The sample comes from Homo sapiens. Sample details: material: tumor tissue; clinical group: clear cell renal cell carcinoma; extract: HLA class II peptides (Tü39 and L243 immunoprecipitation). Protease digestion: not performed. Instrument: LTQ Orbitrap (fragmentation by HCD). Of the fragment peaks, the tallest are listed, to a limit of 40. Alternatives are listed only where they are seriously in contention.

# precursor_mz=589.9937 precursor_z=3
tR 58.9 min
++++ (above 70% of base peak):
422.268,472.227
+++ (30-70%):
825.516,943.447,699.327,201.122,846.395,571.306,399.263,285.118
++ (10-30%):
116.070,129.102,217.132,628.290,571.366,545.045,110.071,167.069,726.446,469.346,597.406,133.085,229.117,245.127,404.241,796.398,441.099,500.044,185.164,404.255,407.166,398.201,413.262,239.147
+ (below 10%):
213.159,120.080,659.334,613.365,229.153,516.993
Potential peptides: {"DLQKKLVPFATELHE": "99%"}
Mods: none | Monoisotopic mass: 1766.9567 Da | Error: +1.5 ppm | Explained intensity: 59% | Backbone bonds with an ion: 9 of 14 | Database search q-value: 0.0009 | From protein: Apolipoprotein A-IV (APOA4, P06727) | Location: 75-89 | Order not fixed by the main ion series: D1-L2, Q3-K5, T11-E12, H14-E15
Matched peaks:
110.071  imm. H
120.080  imm. F
185.164  int LV-CO
201.122  a2
213.159  int LV
217.132  int PF-CO
229.117  b2
245.127  int PF
285.118  y2
398.201  y3
404.255  b7-H2O++
413.262  b7++
469.346  int KKLV
472.227  y8++
613.365  b5
628.290  y5
659.334  int PFATEL
699.327  y6
726.446  b6
825.516  b7
846.395  y7
943.447  y8